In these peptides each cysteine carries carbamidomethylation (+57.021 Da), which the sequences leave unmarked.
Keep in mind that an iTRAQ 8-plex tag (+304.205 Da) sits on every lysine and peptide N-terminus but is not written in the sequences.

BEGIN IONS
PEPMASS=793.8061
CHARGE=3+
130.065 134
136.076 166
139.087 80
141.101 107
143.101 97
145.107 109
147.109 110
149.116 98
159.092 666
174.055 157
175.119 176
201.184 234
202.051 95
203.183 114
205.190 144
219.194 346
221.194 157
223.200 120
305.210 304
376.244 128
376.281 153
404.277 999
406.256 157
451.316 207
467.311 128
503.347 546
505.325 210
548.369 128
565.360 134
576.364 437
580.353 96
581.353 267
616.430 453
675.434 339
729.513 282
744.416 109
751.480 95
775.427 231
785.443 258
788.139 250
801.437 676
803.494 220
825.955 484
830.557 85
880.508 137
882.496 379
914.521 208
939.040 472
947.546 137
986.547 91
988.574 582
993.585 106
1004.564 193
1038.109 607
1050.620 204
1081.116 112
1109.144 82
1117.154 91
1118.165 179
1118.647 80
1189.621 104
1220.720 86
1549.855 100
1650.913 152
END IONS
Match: VVLITGGNTGLGLESGKR
Probability correct: 99%
Alternatives: none close
Modified residues: only the fixed ones; Molecular formula: C90[13C]14H183N29[15N]2O31; Theoretical neutral mass: 2378.4107 Da; Precursor error: -6.0 ppm; Explained intensity: 44%; Bonds covered: 11 of 17; Protein match: Uncharacterized protein (PTTT1_LOCUS44806, A0A8J9TWB4); Location: 4-21; Species: Phaeodactylum tricornutum; Precursor neutral mass: 2378.396 Da; Stretches of unproven order: G6-T9, G10-L11, S15-K17
Peak identities:
y1 175.119
cleaved tag 305.210
y4++ 376.244
a1 376.281
b1 404.277
b2 503.347
b3 616.430
b4 729.513
y4 751.480
y13++ 775.427
precursor-NH3+++ 788.139
y14++ 825.955
b5 830.557
y5 880.508
y15++ 882.496
y16++ 939.040
y17++ 988.574
y6 993.585
y7 1050.620
y9 1220.720
y13 1549.855
y14 1650.913

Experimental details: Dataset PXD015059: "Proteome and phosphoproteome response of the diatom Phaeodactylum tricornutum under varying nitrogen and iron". Sample organism: Phaeodactylum tricornutum. Conditions of this sample: material: cells. Digestion enzyme: trypsin. Instrument for these spectra: LTQ Orbitrap Velos.